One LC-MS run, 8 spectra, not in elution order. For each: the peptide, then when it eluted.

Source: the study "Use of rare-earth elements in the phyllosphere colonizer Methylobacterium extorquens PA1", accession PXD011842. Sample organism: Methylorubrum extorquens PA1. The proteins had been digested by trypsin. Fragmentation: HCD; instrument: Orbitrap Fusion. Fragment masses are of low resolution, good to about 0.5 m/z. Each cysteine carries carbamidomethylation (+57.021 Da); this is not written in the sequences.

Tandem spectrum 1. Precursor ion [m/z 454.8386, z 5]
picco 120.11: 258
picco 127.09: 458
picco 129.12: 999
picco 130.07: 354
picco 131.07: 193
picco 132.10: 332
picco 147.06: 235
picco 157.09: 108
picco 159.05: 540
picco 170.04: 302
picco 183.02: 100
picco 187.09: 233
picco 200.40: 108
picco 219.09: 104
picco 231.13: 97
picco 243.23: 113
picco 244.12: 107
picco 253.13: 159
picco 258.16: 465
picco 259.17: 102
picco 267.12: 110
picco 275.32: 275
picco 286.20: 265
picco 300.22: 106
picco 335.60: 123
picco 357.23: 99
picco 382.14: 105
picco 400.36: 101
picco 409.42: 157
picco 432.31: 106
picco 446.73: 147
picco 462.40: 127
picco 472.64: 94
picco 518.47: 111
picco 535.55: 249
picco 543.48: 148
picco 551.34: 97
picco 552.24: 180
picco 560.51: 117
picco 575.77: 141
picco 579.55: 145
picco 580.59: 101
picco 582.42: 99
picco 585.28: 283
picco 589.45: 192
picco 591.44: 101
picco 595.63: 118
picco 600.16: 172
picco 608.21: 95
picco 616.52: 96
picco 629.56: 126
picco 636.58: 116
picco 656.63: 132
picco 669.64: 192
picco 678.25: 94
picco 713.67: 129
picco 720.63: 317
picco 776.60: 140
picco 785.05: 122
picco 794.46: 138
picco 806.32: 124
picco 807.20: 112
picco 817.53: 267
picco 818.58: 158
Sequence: VWVFKGEILEHDPMAQDKK
ID confidence: firm
What each peak is:
Imm-F 120.11
y(1)-H2O+ 129.12
Imm-W 159.05
a(2)+ 258.16
y(2)+ 275.32
b(2)+ 286.20
y(7)++ 409.42
y(4)+ 518.47
y(9)++ 535.55
y(5)+ 589.45
y(10)++ 600.16
y(11)++ 656.63
y(6)+ 720.63
y(7)+ 817.53
y(7)+ isotope 818.58
Eluted at 56.5 min

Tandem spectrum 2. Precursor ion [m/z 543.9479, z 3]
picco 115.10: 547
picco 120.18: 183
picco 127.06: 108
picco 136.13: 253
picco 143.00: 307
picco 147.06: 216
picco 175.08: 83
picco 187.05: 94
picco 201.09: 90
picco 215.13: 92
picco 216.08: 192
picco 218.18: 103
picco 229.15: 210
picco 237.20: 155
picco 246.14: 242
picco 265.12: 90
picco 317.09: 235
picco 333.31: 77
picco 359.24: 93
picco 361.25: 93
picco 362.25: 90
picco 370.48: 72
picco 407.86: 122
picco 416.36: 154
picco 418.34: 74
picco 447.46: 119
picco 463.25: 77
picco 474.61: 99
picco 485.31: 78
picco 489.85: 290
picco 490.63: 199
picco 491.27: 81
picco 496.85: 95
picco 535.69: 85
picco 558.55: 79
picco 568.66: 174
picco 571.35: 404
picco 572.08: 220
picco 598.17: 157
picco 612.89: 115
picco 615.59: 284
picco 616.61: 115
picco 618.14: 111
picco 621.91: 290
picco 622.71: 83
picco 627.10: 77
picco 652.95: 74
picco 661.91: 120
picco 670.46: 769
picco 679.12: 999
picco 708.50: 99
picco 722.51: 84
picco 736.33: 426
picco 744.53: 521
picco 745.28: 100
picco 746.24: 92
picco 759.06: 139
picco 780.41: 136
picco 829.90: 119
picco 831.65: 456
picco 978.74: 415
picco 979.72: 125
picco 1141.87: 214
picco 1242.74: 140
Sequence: AAMNTYFSEGLKGLK
ID confidence: firm
What each peak is:
a(2)+ 115.10
Imm-F 120.18
Imm-Y 136.13
b(2)+ 143.00
y(1)+ 147.06
a(3)+ 246.14
y(3)+ 317.09
b(4)-H2O+ 370.48
y(8)++ 416.36
y(9)++ 489.85
y(13)+++ 496.85
y(5)+ 558.55
y(10)++ 571.35
y(6)+ 615.59
y(6)+ isotope 616.61
y(11)++ 621.91
y(12)++ 679.12
y(7)+ or y(13)++ 744.53
y(8)+ 831.65
y(9)+ 978.74
y(9)+ isotope 979.72
y(10)+ 1141.87
y(11)+ 1242.74
Eluted at 61.0 min

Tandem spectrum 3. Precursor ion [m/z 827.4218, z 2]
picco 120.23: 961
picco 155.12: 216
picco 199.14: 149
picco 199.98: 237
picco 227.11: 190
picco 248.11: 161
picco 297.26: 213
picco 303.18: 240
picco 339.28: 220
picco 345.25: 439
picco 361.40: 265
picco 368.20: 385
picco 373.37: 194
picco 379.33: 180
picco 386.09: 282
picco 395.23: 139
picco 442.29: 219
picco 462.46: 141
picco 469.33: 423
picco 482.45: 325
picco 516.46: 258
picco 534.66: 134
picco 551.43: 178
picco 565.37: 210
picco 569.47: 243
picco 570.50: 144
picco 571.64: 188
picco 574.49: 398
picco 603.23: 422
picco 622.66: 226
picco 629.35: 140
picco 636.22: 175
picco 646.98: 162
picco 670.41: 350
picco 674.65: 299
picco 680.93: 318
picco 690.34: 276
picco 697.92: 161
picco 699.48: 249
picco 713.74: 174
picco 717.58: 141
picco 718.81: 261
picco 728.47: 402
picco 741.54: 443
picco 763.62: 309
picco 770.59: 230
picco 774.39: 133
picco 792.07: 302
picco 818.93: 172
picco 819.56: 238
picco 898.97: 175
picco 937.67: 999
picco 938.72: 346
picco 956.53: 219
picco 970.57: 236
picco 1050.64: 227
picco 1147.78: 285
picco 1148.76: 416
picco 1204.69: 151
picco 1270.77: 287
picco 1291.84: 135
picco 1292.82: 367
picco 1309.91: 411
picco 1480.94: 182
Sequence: AGFSSGPLPVATEHQR
ID confidence: firm
What each peak is:
Imm-F 120.23
a(3)+ 248.11
y(2)+ 303.18
b(4)-H2O+ 345.25
y(8)++ 469.33
y(4)-H2O+ 551.43
y(4)+ 569.47
y(10)++ 574.49
y(11)++ 603.23
y(5)+ 670.41
y(13)++ 690.34
b(8)-H2O+ 699.48
b(8)+ 717.58
y(6)+ 741.54
y(14)++ 763.62
y(15)++ 792.07
y(8)+ 937.67
y(8)+ isotope 938.72
y(9)+ 1050.64
y(10)+ 1147.78
y(11)+ 1204.69
y(12)+ 1291.84
Eluted at 42.6 min

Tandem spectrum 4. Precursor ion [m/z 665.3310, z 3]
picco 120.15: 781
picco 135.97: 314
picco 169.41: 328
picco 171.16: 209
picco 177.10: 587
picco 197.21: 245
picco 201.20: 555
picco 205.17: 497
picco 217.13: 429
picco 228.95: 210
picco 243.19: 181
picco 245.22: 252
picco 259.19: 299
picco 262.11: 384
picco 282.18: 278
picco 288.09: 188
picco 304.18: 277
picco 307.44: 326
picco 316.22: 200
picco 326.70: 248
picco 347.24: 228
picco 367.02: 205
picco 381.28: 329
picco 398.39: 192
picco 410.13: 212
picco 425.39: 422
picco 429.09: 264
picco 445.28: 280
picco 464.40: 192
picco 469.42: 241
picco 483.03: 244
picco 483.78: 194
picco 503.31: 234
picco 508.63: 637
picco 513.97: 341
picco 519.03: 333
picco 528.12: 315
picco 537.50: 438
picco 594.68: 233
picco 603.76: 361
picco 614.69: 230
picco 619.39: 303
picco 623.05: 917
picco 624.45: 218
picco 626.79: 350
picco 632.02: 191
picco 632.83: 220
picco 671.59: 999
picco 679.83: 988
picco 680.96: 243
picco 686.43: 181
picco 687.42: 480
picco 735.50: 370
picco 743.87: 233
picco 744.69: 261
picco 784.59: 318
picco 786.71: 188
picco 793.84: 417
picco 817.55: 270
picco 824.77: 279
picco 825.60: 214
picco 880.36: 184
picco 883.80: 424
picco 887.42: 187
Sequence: GFGFVELGDGSGDAFLHIR
ID confidence: firm
What each peak is:
Imm-F 120.15
a(2)+ 177.10
b(2)+ 205.17
b(3)+ 262.11
y(2)+ 288.09
y(3)+ 425.39
y(9)++ 508.63
y(11)++ 594.68
y(12)++ 623.05
y(13)++ 679.83
y(14)++ 743.87
y(15)++ 793.84
Eluted at 96.4 min

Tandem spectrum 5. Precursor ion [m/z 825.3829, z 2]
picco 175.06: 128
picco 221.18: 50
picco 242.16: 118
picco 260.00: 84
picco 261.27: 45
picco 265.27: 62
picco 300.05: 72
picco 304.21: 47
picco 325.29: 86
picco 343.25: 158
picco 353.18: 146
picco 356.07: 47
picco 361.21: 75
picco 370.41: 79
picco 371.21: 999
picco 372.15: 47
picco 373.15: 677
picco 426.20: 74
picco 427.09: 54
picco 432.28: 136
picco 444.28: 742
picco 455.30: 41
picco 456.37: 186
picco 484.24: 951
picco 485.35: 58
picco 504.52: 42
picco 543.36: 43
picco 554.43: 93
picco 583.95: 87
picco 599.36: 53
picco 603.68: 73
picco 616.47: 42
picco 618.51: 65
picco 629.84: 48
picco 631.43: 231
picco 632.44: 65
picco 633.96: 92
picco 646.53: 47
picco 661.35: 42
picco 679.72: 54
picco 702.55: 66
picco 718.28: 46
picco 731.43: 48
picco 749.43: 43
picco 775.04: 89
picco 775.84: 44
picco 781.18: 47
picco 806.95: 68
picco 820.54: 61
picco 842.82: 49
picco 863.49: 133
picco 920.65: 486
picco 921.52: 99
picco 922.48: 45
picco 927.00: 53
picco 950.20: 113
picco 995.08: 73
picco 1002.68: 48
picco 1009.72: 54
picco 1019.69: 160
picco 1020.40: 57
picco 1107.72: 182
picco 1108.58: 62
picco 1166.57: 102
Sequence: [Gln->pyro-Glu]-QSTAIFVGGGDMAAGER
ID confidence: firm
What each peak is:
y(1)+ 175.06
b(3)+ 300.05
y(2)+ 304.21
a(4)+ or y(3)-H2O+ 343.25
b(4)-H2O+ 353.18
y(3)+ 361.21
b(4)+ 371.21
b(4)+ isotope 372.15
y(4)+ 432.28
a(5)+ 456.37
b(5)+ 484.24
y(12)++ 583.95
y(6)-H2O+ 616.47
b(6)+ 631.43
b(6)+ isotope 632.44
a(7)+ 702.55
y(7)-H2O+ 731.43
y(7)+ 749.43
y(9)+ 863.49
y(10)+ 920.65
y(10)+ isotope 921.52
y(11)+ 1019.69
y(12)+ 1166.57
Eluted at 78.0 min

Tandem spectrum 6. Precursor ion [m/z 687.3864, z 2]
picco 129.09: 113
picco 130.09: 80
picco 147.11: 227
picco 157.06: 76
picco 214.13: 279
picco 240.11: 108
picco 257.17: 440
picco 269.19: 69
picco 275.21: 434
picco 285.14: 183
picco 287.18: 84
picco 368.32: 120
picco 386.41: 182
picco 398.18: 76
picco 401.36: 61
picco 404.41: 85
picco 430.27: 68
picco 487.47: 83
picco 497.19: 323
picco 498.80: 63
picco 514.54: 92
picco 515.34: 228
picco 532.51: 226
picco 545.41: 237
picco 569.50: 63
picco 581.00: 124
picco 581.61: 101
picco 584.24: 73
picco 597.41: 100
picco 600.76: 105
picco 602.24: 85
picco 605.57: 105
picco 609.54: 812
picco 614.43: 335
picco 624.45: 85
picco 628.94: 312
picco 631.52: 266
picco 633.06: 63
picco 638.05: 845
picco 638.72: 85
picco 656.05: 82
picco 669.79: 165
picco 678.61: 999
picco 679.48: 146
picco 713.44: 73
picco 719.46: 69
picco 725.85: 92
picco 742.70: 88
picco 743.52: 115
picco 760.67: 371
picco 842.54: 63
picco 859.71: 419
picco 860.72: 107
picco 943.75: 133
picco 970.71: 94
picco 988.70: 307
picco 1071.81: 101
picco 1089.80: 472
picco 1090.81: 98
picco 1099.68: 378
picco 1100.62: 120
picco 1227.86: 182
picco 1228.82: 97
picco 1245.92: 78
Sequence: VGGATEVEVKEKK
ID confidence: firm
What each peak is:
a(2)+ or y(1)-H2O+ 129.09
y(1)+ 147.11
b(2)+ 157.06
b(3)+ 214.13
y(2)-H2O+ or a(4)+ 257.17
y(2)+ 275.21
b(4)+ 285.14
b(5)-H2O+ 368.32
b(5)+ 386.41
y(3)+ 404.41
y(7)++ 430.27
y(4)-H2O+ 514.54
b(6)+ 515.34
y(4)+ 532.51
y(9)++ 545.41
y(10)++ 581.00
y(11)++ 609.54
b(7)+ 614.43
y(5)+ 631.52
y(12)++ 638.05
prec-H2O++ 678.61
b(8)+ 743.52
y(6)+ 760.67
y(7)+ 859.71
y(7)+ isotope 860.72
b(10)+ 970.71
y(8)+ 988.70
y(9)-H2O+ or a(11)+ 1071.81
y(9)+ 1089.80
y(9)+ isotope 1090.81
b(11)+ 1099.68
b(11)+ isotope 1100.62
b(12)+ 1227.86
b(12)+ isotope 1228.82
Eluted at 11.4 min

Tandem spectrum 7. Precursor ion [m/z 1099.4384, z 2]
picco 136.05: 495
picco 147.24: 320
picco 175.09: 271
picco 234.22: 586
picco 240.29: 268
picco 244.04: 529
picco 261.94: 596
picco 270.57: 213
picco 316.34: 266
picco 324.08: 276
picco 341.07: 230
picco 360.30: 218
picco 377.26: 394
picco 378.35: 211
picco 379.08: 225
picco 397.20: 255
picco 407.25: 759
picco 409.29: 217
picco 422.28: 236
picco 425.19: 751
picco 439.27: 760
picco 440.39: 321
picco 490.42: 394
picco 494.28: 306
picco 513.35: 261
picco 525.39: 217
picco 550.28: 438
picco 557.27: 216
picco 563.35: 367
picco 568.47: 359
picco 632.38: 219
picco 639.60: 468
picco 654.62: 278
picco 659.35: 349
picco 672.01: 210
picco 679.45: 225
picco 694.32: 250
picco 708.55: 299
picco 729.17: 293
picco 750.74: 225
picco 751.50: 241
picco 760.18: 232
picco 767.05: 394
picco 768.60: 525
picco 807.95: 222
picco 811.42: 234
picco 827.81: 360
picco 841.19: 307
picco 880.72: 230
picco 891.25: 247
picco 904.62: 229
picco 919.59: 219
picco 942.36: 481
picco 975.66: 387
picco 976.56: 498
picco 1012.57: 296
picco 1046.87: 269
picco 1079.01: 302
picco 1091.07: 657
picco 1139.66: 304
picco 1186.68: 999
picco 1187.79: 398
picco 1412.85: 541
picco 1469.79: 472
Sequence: CTYCSGGPEPDFSTAEYEK
ID confidence: firm
What each peak is:
Imm-Y 136.05
y(1)+ 147.24
a(2)+ 234.22
a(3)+ 397.20
b(3)-H2O+ 407.25
y(3)-NH3+ 422.28
b(3)+ 425.19
y(3)+ 439.27
a(4)+ 557.27
y(4)+ 568.47
y(5)+ 639.60
b(6)+ 729.17
y(7)+ 827.81
b(9)+ 1012.57
y(10)+ 1186.68
y(10)+ isotope 1187.79
y(12)+ 1412.85
y(13)+ 1469.79
Eluted at 54.5 min

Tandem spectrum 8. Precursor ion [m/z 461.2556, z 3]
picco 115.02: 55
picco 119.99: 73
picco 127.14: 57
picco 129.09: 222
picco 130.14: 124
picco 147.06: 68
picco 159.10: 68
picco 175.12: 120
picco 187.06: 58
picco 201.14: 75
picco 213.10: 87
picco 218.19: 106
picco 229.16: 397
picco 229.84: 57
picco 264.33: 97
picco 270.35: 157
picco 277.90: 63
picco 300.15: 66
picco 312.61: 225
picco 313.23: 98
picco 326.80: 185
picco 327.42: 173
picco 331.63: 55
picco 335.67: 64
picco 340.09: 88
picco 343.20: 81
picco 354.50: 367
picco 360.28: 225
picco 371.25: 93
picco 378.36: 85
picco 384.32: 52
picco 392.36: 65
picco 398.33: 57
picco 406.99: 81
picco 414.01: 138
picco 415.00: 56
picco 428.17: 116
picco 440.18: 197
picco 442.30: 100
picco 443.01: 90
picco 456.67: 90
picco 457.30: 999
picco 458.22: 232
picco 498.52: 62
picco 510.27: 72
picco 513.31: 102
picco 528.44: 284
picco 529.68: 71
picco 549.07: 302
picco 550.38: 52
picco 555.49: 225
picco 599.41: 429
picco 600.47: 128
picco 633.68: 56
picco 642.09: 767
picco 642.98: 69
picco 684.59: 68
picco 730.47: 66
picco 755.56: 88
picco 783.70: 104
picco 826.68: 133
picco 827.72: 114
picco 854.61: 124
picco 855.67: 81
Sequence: VWRLPMAAPNAR
ID confidence: firm
What each peak is:
Imm-W 159.10
y(1)+ 175.12
y(4)++ or y(2)-NH3+ 229.16
b(5)++ 326.80
y(3)-NH3+ 343.20
y(3)+ 360.28
b(6)++ 392.36
b(7)++ 428.17
b(3)+ 442.30
y(4)+ 457.30
y(4)+ isotope 458.22
y(5)+ 528.44
y(10)++ 549.07
b(4)+ 555.49
y(6)+ 599.41
y(6)+ isotope 600.47
y(11)++ 642.09
y(7)+ 730.47
b(6)+ 783.70
b(7)+ 854.61
b(7)+ isotope 855.67
Eluted at 54.0 min